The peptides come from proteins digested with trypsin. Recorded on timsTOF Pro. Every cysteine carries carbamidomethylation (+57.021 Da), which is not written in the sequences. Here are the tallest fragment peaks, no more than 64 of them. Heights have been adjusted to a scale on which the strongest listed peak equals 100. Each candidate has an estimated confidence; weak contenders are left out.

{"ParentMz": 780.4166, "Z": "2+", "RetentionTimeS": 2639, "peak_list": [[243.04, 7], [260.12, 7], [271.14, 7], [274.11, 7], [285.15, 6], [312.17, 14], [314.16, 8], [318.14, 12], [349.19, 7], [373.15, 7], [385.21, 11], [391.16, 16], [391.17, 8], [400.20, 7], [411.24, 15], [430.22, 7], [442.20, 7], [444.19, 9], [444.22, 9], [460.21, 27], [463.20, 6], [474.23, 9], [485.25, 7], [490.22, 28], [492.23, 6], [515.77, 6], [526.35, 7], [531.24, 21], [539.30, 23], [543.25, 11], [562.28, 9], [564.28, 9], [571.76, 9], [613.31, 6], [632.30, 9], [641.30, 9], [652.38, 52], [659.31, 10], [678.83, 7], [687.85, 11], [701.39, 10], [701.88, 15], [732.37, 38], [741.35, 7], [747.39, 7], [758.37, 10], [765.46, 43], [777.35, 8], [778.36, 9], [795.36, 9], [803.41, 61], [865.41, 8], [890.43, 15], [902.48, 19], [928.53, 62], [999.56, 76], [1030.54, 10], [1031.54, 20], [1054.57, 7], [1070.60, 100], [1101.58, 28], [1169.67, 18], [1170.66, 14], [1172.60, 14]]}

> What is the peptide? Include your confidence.
SATMVAAYLIQVHR, probability 99%

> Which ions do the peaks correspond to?
m/z 312.17: y2
m/z 411.24: y3
m/z 539.30: y4
m/z 652.38: y5
m/z 765.46: y6
m/z 928.53: y7
m/z 999.56: y8
m/z 1070.60: y9
m/z 1169.67: y10
m/z 701.39: y12²⁺
m/z 260.12: b3
m/z 391.16: b4
m/z 490.22: b5
m/z 632.30: b7
m/z 795.36: b8
m/z 373.15: b4-H2O
m/z 543.25: b6-H2O
m/z 777.35: b8-H2O
m/z 890.43: b9-H2O
Further peaks fit a co-eluting peptide: SVMAAAQVAGLNCLR, charge 2, m/z 780.89; its peaks: b3 318.14, b7 659.31, y6 732.37, y7 803.41, y8 902.48, y9 1030.54, y10 1101.58, y11 1172.60